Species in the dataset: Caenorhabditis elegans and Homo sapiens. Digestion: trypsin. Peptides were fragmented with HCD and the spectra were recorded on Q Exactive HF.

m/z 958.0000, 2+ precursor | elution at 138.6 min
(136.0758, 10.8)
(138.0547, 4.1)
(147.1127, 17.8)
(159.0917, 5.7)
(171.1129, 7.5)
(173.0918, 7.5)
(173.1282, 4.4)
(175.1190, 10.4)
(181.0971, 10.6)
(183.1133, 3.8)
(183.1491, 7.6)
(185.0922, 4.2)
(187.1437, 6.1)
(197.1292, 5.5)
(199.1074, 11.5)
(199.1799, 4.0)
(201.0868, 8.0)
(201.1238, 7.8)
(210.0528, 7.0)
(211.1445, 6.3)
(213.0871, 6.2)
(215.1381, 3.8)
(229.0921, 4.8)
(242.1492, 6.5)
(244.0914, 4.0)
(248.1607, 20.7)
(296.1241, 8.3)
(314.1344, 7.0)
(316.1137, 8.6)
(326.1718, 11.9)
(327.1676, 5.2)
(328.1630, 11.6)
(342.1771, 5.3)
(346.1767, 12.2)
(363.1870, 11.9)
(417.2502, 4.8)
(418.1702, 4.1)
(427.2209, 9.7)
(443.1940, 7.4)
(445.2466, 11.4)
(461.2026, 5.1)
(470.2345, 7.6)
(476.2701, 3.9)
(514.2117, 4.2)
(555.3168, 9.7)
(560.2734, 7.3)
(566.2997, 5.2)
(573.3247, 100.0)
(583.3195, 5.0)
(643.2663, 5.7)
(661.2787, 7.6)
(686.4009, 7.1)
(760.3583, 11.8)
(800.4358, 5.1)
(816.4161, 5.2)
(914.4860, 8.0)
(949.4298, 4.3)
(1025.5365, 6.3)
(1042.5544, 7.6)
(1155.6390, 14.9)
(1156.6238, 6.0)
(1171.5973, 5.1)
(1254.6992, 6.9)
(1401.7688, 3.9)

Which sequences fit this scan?
AEDPTFVLQNNIPLDTK [confident]

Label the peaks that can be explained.
147.1127 -> y1, 171.1129 -> internal-PT-CO, 173.0918 -> a2, 181.0971 -> internal-PT-H2O, 183.1491 -> internal-IP-CO, 185.0922 -> internal-DP-CO, 199.1074 -> internal-PT, 201.0868 -> b2, 211.1445 -> internal-IP, 213.0871 -> internal-DP, 229.0921 -> internal-NN, 242.1492 -> internal-LQ, 248.1607 -> y2, 296.1241 -> internal-DPT-H2O, 314.1344 -> internal-DPT, 316.1137 -> b3, 326.1718 -> internal-PLD, 328.1630 -> internal-PTF-H2O, 342.1771 -> internal-NNI, 346.1767 -> internal-PTF, 363.1870 -> y3, 427.2209 -> internal-PLDT, 445.2466 -> internal-PTFV, 461.2026 -> internal-DPTF, 470.2345 -> internal-LQNN, 476.2701 -> y4, 514.2117 -> b5, 555.3168 -> y5-H2O, 573.3247 -> y5, 643.2663 -> b6-H2O, 661.2787 -> b6, 686.4009 -> y6, 760.3583 -> b7, 800.4358 -> y7, 914.4860 -> y8, 1025.5365 -> y9-NH3, 1042.5544 -> y9, 1155.6390 -> y10, 1254.6992 -> y11, 1401.7688 -> y12

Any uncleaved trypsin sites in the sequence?
It has none.

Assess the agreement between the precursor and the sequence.
Theory gives m/z 957.9940; the error is then +6.3 ppm.

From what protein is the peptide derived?
DNA polymerase delta catalytic subunit (F10C2.4, P90829, Caenorhabditis elegans), residues 909 to 925.

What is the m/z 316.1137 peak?
Peak m/z 316.1137 -> b3: the first 3 residues (AED), charge 1+.